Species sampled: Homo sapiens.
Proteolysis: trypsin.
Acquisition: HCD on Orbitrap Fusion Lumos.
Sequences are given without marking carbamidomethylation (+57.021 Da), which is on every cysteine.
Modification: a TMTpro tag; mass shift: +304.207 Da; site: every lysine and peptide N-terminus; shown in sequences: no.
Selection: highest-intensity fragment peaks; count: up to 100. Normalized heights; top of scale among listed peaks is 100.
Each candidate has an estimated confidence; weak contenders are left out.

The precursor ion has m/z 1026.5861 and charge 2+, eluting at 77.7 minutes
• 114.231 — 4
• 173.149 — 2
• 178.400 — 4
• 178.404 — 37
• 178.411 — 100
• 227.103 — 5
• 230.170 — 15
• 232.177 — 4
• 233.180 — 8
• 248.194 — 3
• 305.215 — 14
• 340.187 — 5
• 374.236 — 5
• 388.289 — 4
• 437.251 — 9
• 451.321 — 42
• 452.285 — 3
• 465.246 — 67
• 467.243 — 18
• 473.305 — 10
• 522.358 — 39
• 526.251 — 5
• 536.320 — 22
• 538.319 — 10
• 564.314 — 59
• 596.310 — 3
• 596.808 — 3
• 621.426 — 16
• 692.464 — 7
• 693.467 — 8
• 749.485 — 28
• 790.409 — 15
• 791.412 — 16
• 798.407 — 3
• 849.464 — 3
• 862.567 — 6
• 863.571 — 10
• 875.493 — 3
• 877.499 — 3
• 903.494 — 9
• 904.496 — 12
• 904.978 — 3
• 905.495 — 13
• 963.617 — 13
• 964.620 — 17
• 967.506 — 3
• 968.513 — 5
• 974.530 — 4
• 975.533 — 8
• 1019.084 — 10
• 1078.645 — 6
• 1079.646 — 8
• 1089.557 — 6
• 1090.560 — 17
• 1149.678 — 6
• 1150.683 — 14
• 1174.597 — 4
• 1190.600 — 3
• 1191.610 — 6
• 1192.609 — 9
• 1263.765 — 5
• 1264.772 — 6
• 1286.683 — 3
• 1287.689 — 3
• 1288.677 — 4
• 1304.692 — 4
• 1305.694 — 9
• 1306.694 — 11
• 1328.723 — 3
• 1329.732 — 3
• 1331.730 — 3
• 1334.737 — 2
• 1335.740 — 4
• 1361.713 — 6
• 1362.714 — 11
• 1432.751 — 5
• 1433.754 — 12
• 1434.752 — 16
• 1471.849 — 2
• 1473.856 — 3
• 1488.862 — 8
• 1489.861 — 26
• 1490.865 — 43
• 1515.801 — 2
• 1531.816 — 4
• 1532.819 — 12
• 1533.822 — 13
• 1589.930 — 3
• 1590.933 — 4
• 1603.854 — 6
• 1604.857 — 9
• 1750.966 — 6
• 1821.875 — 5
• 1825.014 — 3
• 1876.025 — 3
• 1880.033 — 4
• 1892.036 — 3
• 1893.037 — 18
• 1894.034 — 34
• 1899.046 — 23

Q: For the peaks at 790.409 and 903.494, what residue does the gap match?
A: The separation is 113.085, consistent with leucine or isoleucine (L/I) at residue mass 113.084.

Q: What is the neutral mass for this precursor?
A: It comes to 2051.158 Da, via (m/z − 1.00728) × 2.

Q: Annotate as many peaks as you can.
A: {"y1 +K": 451.321, "y2 +A": 522.358, "y3 +V": 621.426, "y4 +A": 692.464, "y5 +G": 749.485, "y6 +L": 862.567, "y7 +T": 963.617, "y8 +D": 1078.645, "y9 +A": 1149.678, "y12 +PEI": 1488.862, "b1 +C": 465.246, "b2 +V": 564.314, "b4 +PE": 790.409, "b5 +I": 903.494, "b6 +A": 974.530, "b7 +D": 1089.557, "b8 +T": 1190.600, "y7-H2O^2": 473.305, "a1": 437.251, "a2": 536.320, "internal-PEI": 340.187, "internal-PEIAD": 526.251, "intact tag": 305.215, "b4 isotope": 791.412}

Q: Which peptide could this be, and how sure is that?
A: CVPEIADTLGAVAK
Confidence: high, 99%